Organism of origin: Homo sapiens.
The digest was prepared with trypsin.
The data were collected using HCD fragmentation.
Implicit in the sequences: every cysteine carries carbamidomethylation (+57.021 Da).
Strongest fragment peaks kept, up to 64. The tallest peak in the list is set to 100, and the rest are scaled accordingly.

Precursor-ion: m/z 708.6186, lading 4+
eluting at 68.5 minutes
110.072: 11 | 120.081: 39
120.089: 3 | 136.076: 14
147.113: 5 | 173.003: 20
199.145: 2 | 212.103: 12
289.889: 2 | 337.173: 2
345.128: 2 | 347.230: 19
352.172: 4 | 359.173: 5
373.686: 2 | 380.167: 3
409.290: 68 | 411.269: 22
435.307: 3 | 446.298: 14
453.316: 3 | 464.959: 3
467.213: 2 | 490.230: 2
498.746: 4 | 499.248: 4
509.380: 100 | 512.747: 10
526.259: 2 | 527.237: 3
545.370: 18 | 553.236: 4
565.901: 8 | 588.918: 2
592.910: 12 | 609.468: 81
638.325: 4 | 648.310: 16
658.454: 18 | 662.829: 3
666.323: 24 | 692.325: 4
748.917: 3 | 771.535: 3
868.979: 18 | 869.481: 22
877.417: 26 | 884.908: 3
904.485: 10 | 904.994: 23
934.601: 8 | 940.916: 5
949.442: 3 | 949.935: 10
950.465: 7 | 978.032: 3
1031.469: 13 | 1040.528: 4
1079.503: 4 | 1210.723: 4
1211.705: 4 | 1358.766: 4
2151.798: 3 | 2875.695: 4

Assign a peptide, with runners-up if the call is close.
AQEHSLPNFAGGQHFFEYLLVVSLK
Estimated confidence: 99%

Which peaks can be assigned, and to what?
147.11 = y1, 347.23 = y3, 446.30 = y4, 545.37 = y5, 658.45 = y6, 771.54 = y7, 934.60 = y8, 1210.72 = y10, 868.98 = y15++, 904.49 = y16++, 978.03 = y17++, 553.24 = b5, 666.32 = b6, 877.42 = b8, 512.75 = b9++, 884.91 = b16++, 949.44 = b17++, 648.31 = b6-H2O, 940.92 = b17-NH3++, 638.33 = a6, 359.17 = int. PNF, 380.17 = int. GGQH, 110.07 = H immonium, 120.08 = F immonium, 136.08 = Y immonium, 869.48 = y15++ isotope

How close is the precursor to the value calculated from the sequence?
The calculated value is m/z 708.6183, and the resulting error is +0.4 ppm.